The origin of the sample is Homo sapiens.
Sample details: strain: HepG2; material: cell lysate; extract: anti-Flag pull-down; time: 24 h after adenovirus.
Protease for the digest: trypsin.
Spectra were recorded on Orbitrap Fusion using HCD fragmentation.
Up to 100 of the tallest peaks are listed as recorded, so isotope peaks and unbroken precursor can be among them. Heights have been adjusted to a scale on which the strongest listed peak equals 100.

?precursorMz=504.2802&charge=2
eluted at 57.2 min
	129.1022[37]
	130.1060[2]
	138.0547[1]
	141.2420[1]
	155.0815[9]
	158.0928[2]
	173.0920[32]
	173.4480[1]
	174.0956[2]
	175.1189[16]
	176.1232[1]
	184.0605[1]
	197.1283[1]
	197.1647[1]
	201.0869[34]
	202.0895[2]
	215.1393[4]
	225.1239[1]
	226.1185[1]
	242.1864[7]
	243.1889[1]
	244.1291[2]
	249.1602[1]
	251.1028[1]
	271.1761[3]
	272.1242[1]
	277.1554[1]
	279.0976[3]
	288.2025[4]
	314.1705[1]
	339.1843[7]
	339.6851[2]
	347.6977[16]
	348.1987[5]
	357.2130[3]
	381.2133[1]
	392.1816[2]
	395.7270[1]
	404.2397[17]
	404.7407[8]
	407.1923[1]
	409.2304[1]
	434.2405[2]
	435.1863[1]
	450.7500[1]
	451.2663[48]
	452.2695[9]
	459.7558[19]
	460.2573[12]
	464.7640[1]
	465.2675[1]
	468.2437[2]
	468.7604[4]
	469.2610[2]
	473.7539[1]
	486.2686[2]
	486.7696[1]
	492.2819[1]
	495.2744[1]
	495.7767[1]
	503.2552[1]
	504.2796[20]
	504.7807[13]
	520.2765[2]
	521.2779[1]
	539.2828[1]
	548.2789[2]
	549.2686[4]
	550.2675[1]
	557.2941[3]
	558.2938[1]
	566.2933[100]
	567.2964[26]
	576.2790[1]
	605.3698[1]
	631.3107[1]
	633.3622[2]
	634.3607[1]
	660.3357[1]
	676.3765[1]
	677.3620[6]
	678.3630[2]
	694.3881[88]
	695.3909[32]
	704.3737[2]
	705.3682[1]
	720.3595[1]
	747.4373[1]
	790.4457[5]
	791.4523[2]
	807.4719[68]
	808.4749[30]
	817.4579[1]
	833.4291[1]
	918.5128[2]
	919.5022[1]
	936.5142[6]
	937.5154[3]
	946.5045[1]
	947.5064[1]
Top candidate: AELKDYLR
ID confidence: very high
Modified residues: none
Chemical formula: C45H74N12O14
Error: +1.1 ppm
Share of listed intensity explained: 89%
Backbone bonds with an ion: 7 of 7
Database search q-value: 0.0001
Protein match: Sestrin-2 (SESN2, P58004)
Location: 10-17
Organism: Homo sapiens
Residues whose order the peaks leave open: none
Fragment annotation: y1-NH3 (158.0928); a2 (173.0920); a2 isotope (174.0956); y1 (175.1189); y1 isotope (176.1232); b2 (201.0869); b2 isotope (202.0895); int. LK (242.1864); int. LK isotope (243.1889); int. KD (244.1291); int. YL-CO (249.1602); int. DY-CO (251.1028); y2-NH3 (271.1761); int. YL (277.1554); int. DY (279.0976); y2 (288.2025); b3 (314.1705); y5-NH3++ (339.1843); y5-NH3++ isotope (339.6851); y5++ (347.6977); y5++ isotope (348.1987); int. LKD (357.2130); int. DYL (392.1816); y6-NH3++ (395.7270); y6++ (404.2397); y6++ isotope (404.7407); int. KDY (407.1923); y3-NH3 (434.2405); y3 (451.2663); y3 isotope (452.2695); y7-H2O++ (459.7558); y7-H2O++ isotope (460.2573); y7++ (468.7604); y7++ isotope (469.2610); precursor-H2O++ (495.2744); precursor-H2O++ isotope (495.7767); precursor++ (504.2796); precursor++ isotope (504.7807); int. LKDY (520.2765); int. LKDY isotope (521.2779); b5-H2O (539.2828); y4-H2O (548.2789); y4-NH3 (549.2686); y4-NH3 isotope (550.2675); b5 (557.2941); b5 isotope (558.2938); y4 (566.2933); y4 isotope (567.2964); y5-H2O (676.3765); y5-NH3 (677.3620); y5-NH3 isotope (678.3630); y5 (694.3881); y5 isotope (695.3909); b6 (720.3595); y6-NH3 (790.4457); y6-NH3 isotope (791.4523); y6 (807.4719); y6 isotope (808.4749); y7-H2O (918.5128); y7 (936.5142); y7 isotope (937.5154)